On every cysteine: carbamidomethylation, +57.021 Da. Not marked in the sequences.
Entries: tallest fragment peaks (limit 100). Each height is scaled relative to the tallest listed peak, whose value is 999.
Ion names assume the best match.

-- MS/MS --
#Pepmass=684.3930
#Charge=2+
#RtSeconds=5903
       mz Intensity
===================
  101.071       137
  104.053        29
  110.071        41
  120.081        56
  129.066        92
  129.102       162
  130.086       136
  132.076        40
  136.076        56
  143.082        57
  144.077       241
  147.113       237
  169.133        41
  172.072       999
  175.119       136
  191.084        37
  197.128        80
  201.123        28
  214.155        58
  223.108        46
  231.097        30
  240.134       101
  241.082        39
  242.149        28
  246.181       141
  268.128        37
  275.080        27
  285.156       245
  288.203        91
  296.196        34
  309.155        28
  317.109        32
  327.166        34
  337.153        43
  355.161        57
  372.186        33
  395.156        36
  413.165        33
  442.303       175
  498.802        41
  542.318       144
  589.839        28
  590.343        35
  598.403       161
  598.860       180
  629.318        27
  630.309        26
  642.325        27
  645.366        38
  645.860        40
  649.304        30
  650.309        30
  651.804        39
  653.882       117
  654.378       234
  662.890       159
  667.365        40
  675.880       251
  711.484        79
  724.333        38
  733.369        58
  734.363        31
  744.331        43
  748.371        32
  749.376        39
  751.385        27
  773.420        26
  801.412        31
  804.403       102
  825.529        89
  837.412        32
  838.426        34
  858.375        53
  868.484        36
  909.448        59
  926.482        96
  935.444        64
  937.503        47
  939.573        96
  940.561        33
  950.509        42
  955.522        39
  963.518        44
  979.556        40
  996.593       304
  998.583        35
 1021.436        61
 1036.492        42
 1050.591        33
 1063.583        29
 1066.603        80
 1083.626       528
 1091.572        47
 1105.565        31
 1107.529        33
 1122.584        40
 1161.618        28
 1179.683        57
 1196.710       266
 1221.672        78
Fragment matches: 147.113 [y1], 246.181 [y2], 442.303 [y4], 598.403 [y5], 711.484 [y6], 825.529 [y7], 939.573 [y8], 996.593 [y9], 498.802 [y9++], 1083.626 [y10], 542.318 [y10++], 1196.710 [y11], 598.860 [y11++], 172.072 [b1], 285.156 [b2], 372.186 [b3], 926.482 [b8], 1221.672 [b11], 129.102 [y1-H2O], 130.086 [y1-NH3], 1066.603 [y10-NH3], 1179.683 [y11-NH3], 590.343 [y11-NH3++], 268.128 [b2-NH3], 355.161 [b3-NH3], 909.448 [b8-NH3], 1105.565 [b10-NH3], 144.077 [a1], 675.880 [p-NH3++], 169.133 [internal PV-CO], 197.128 [internal PV], 201.123 [internal LS], 296.196 [internal PVV], 101.071 [imm Q]
Best match: (+43.01)-QLSGNNIRPVVK, 0.99
Formula: C58H102N20O18 | Explained intensity: 62% | Protein: Myoferlin (MYOF, Q9NZM1) | Taxon: Homo sapiens

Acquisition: Source organism: Homo sapiens. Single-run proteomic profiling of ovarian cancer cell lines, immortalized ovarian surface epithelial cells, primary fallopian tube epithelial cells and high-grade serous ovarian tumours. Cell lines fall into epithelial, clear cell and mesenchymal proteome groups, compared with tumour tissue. Sample conditions: material: cell line; strain: SNU119. Digestion enzyme: trypsin. Peptide fragmentation: HCD.